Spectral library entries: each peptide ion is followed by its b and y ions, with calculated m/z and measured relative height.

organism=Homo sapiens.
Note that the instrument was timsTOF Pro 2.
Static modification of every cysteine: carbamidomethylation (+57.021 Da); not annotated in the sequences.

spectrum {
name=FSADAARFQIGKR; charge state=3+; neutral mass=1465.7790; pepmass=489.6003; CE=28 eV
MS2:
473.32 [518] "y4"
523.81 [715] "y9++"
581.33 [308] "y10++"
616.85 [456] "y11++"
660.36 [999] "y12++"
}

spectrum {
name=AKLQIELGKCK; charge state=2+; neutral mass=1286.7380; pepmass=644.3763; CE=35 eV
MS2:
313.22 [565] "b3"
492.26 [673] "y4"
605.34 [239] "y5"
734.39 [217] "y6"
847.47 [521] "y7"
975.53 [456] "y8"
1088.61 [999] "y9"
}

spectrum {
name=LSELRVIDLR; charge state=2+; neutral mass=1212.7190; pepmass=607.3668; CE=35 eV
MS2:
288.20 [735] "y2"
330.17 [338] "b3"
403.23 [169] "y3"
516.31 [455] "y4"
599.35 [448] "b5"
615.38 [162] "y5"
698.42 [184] "b6"
811.50 [176] "b7"
926.53 [999] "b8"
}

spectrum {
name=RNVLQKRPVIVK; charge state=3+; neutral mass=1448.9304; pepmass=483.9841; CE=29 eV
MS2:
246.18 [346] "y2"
370.22 [346] "b3"
448.28 [428] "b7++"
483.30 [315] "b4"
484.32 [300] "y8++"
496.81 [278] "b8++"
546.34 [886] "b9++"
590.40 [323] "y10++"
602.89 [931] "b10++"
611.36 [368] "b5"
652.42 [999] "b11++"
739.46 [451] "b6"
839.58 [383] "y7"
1204.76 [180] "b10"
}

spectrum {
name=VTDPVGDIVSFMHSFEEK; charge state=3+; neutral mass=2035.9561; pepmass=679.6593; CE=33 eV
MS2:
316.15 [721] "b3"
552.27 [925] "y4"
569.29 [851] "b6"
620.79 [999] "y10++"
677.33 [185] "y11++"
763.35 [185] "y13++"
861.41 [462] "y15++"
1054.47 [185] "y8"
1141.50 [740] "y9"
1240.57 [185] "y10"
1353.65 [870] "y11"
}

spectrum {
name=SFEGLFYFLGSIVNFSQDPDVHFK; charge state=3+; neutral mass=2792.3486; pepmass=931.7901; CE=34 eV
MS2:
371.70 [197] "y6++"
421.17 [590] "b4"
429.21 [166] "y7++"
431.24 [620] "y3"
534.26 [484] "b5"
536.76 [999] "y9++"
681.32 [151] "b6"
716.85 [348] "y12++"
742.39 [515] "y6"
845.42 [711] "y15++"
975.49 [151] "y17++"
1057.02 [515] "y18++"
1072.51 [348] "y9"
1130.56 [757] "y19++"
1187.10 [303] "y20++"
1215.61 [182] "y21++"
1280.13 [363] "y22++"
1333.62 [151] "y11"
1460.75 [379] "b13"
}

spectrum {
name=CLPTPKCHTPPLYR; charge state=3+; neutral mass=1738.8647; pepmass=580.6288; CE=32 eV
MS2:
451.27 [435] "y3"
522.26 [403] "y8++"
548.26 [354] "b9++"
548.32 [902] "y4"
634.83 [644] "y10++"
645.37 [596] "y5"
685.36 [999] "y11++"
746.42 [338] "y6"
1043.51 [354] "y8"
1369.70 [161] "y11"
}

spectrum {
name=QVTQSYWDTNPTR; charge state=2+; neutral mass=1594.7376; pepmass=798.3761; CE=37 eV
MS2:
228.13 [289] "b2"
276.17 [319] "y2"
329.18 [331] "b3"
373.22 [813] "y3"
457.24 [235] "b4"
487.26 [403] "y4"
544.27 [205] "b5"
588.31 [999] "y5"
703.34 [265] "y6"
707.34 [66] "b6"
889.42 [241] "y7"
893.42 [211] "b7"
1008.44 [301] "b8"
1052.48 [361] "y8"
1109.49 [162] "b9"
1139.51 [813] "y9"
1223.53 [241] "b10"
1267.57 [277] "y10"
1368.62 [373] "y11"
}

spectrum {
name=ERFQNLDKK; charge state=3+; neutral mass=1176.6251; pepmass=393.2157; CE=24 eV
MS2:
275.21 [930] "y2"
286.15 [305] "b2"
390.23 [999] "y3"
433.22 [444] "b3"
503.32 [444] "y4"
561.28 [569] "b4"
903.43 [236] "b7"
}

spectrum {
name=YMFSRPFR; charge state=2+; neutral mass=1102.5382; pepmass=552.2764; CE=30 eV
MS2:
295.11 [257] "b2"
419.24 [999] "y3"
442.18 [169] "b3"
662.37 [81] "y5"
685.31 [287] "b5"
809.44 [162] "y6"
929.43 [235] "b7"
940.48 [279] "y7"
}

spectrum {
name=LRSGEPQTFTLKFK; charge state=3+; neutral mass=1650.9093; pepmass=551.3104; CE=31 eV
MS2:
270.19 [202] "b2"
294.18 [313] "y2"
320.67 [908] "b6++"
384.70 [215] "b7++"
414.25 [418] "b4"
422.28 [144] "y3"
435.23 [522] "b8++"
535.36 [300] "y4"
543.29 [999] "b5"
555.32 [346] "y9++"
636.41 [372] "y5"
640.34 [144] "b6"
768.40 [320] "b7"
783.48 [170] "y6"
884.52 [300] "y7"
1012.58 [392] "y8"
1117.56 [137] "b10"
}

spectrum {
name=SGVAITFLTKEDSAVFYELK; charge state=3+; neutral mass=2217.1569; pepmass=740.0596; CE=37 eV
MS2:
244.13 [949] "b3"
260.20 [749] "y2"
315.17 [549] "b4"
428.25 [932] "b5"
529.30 [982] "b6"
552.30 [782] "y4"
574.32 [200] "b11++"
676.37 [450] "b7"
699.37 [166] "y5"
715.36 [949] "y12++"
771.91 [799] "y13++"
798.44 [200] "y6"
845.44 [999] "y14++"
895.96 [999] "y15++"
952.51 [400] "y16++"
956.51 [649] "y8"
988.02 [333] "y17++"
1066.07 [416] "y19++"
1071.54 [566] "y9"
1200.58 [649] "y10"
1328.67 [366] "y11"
}